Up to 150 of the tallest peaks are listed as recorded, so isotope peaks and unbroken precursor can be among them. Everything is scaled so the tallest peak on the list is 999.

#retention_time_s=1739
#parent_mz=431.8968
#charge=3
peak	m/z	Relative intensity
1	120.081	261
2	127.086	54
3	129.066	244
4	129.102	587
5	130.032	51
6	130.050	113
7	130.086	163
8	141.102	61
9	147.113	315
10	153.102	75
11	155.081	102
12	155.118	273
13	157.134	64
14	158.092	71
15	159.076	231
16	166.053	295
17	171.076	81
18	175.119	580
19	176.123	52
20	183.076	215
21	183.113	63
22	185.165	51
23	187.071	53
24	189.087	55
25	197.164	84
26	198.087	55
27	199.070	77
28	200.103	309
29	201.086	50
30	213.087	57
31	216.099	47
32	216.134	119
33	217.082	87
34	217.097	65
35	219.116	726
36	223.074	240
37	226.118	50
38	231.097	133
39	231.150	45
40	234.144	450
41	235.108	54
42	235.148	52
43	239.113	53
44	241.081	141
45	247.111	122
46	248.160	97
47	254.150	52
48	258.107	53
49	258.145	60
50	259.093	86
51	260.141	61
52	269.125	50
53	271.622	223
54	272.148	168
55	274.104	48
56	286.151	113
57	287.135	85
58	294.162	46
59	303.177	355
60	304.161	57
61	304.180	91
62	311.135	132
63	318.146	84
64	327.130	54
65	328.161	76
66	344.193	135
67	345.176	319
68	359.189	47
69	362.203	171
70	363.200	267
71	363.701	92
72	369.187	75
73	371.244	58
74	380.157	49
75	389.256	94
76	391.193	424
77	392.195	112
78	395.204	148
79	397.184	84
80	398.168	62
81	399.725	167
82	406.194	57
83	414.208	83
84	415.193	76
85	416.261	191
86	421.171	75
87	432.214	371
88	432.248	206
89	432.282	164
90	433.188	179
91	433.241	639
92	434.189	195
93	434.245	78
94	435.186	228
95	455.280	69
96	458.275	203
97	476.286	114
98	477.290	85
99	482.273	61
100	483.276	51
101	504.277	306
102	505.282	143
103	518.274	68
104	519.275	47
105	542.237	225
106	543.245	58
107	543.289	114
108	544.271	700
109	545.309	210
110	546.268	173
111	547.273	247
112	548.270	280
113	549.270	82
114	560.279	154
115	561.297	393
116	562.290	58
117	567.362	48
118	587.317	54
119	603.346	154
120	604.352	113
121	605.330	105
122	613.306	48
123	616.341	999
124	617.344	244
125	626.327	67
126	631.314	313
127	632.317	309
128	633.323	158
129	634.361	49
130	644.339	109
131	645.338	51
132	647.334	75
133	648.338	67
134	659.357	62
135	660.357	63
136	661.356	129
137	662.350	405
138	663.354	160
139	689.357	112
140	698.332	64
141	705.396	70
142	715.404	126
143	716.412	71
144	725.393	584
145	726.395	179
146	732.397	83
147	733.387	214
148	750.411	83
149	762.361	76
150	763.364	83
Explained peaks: 147.113 = y1, 234.144 = y2, 362.203 = y3, 561.297 = y5, 689.357 = y7, 389.256 = b3, 476.286 = b4, 605.330 = b5, 662.350 = b6, 733.387 = b7, 129.102 = y1-18, 130.086 = y1-17, 216.134 = y2-18, 344.193 = y3-18, 543.289 = y5-18, 544.271 = y5-17, 272.148 = y5-18^2+, 371.244 = b3-18, 458.275 = b4-18, 587.317 = b5-18, 294.162 = b5-18^2+, 644.339 = b6-18, 705.396 = a7, 258.107 = int. EGA, 269.125 = int. AQS-18, 274.104 = int. SEG, 287.135 = int. AQS, 328.161 = int. QAQ, 415.193 = int. QAQS, 421.171 = int. FSEG, 120.081 = immonium F, 235.148 = y2 isotope, 645.338 = b6-18 isotope, 663.354 = b6 isotope
Leading candidate: KLFSEGAQAQSK - near certain, 99%
Elemental formula: C56H92N16O19
Theoretical neutral mass: 1292.6725 Da
Precursor mass error: -3.0 ppm
Cleavages seen: 8 of 11
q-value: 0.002
Likely interfering peptide: RM[Oxidation]ELIAQEQR (3+, m/z 430.56): 175.119 = y1, 303.177 = y2, 433.188 = b3, 546.268 = b4, 560.279 = y4, 631.314 = y5, 659.357 = b5

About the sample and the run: Taxonomy: Marchantia polymorpha. Digestion: trypsin. Acquisition: HCD on Orbitrap Exploris 480.